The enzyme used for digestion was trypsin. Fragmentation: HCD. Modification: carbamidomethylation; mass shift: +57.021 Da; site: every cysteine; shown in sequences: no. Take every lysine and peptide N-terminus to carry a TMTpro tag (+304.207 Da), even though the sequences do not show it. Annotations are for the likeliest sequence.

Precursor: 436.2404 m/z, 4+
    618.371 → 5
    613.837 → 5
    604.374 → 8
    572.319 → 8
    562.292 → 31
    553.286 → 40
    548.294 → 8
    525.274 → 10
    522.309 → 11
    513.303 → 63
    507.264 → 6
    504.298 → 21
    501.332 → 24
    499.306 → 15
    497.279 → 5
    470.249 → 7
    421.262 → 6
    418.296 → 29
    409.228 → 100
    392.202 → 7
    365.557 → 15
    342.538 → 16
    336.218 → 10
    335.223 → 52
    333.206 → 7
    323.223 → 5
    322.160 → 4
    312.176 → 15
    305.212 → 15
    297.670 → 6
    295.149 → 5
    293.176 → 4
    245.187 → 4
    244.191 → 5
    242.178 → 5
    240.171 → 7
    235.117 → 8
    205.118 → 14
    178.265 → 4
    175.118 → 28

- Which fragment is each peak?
  175.118,y1 +R
312.176,y2 +H
409.228,y3 +P
205.118,y3++
522.309,y4 +L
572.319,y10++
418.296,b1 +L
470.249,b5++
562.292,b7++ +PS
295.149,y2-NH3
392.202,y3-NH3
504.298,y4-H2O
613.837,y11-H3PO4++
501.332,b2-H3PO4
421.262,b5-H3PO4++
513.303,b7-H3PO4++
553.286,b7-H2O++
618.371,b9-H3PO4++
235.117,internal PH
525.274,internal PSRPS
305.212,whole tag

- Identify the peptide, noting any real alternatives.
  LT[Phospho]PSRPSPLPHR 85%; LTPSRPS[Phospho]PLPHR 10%
The doubt is over which residue is modified.